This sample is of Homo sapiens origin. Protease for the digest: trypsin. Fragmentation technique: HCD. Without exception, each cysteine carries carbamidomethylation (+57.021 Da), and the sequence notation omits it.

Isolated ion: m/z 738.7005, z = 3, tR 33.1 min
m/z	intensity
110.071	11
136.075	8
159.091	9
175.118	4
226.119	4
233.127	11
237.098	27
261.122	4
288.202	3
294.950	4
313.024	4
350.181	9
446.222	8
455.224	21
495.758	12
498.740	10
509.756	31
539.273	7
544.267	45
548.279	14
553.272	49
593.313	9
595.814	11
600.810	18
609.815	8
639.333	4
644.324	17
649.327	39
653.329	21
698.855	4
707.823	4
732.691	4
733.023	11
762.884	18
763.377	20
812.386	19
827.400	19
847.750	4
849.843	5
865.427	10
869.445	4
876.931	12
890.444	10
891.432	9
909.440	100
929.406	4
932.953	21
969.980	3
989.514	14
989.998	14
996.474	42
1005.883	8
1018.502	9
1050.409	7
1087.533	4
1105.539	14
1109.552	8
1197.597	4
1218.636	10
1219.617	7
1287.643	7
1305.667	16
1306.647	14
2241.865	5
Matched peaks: 909.440 y8 | 553.272 b10++ | 544.267 b10-H2O++ | 996.474 y9 | 649.327 y6 | 509.756 b9++ | 237.098 b2 | 455.224 y8++ | 653.329 b12++ | 932.953 y17++ | 812.386 y7 | 600.810 b11-H2O++ | 644.324 b12-H2O++ | 1305.667 b12 | 1105.539 b10 | 548.279 y5 | 1306.647 y12-H2O | 110.071 H immonium | 233.127 PY-CO internal | 733.023 p-NH3+++ | 498.740 y9++ | 890.444 b8 | 593.313 b5 | 891.432 y8-H2O | 350.181 b3 | 1018.502 b9 | 1109.552 y10 | 609.815 b11++ | 136.075 Y immonium | 446.222 y8-H2O++ | 1287.643 b12-H2O | 261.122 PY internal | 1087.533 b10-H2O | 175.118 y1 | 732.691 p-H2O+++
Top candidate: [Acetyl]-GHLSRPEAQSLSPYTTSANR, probability 99%
Calculated monoisotopic mass: 2213.0825 Da; Precursor mass error: -1.3 ppm; Bond coverage: 12 of 19; Taxon: Homo sapiens; Measured neutral mass: 2213.080 Da; Order taken from the database: G1-H2, S4-R5, P6-A8, T16-N19